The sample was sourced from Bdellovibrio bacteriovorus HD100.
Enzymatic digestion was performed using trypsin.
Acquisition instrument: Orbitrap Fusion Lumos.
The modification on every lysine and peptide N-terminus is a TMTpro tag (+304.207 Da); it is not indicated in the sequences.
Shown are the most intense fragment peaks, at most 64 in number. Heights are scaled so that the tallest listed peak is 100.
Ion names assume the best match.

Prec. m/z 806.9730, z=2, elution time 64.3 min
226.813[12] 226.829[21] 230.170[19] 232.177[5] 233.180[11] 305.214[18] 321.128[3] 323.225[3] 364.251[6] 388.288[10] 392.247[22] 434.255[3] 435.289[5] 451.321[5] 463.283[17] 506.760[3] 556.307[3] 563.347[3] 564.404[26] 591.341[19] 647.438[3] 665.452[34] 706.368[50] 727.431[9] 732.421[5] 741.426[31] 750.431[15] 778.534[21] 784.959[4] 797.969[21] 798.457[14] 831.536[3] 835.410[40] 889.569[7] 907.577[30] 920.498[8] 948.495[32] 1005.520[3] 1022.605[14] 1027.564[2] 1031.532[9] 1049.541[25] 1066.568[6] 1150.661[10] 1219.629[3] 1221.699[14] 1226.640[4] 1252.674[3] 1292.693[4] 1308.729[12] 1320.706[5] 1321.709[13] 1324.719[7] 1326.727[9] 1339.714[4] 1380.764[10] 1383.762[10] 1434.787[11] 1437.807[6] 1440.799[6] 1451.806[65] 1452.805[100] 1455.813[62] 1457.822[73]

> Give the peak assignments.
mz,ion
305.214,cleaved tag
364.251,a1+
392.247,b1+
435.289,a2+
463.283,b2+
563.347,a3+
564.404,y2+
591.341,b3+
647.438,y3-H2O+
665.452,y3+
706.368,b4+
732.421,b8-H2O++
741.426,b8++
778.534,y4+
797.969,p-H2O++
798.457,p-NH3++
835.410,b5+
889.569,y5-H2O+
907.577,y5+
920.498,a6+
948.495,b6+
1022.605,y6+
1031.532,b7-H2O+
1049.541,b7+
1150.661,y7+
1221.699,y8+

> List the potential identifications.
SAQDELTKL
Match confidence: 99%

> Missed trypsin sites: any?
After K8; 1 in total.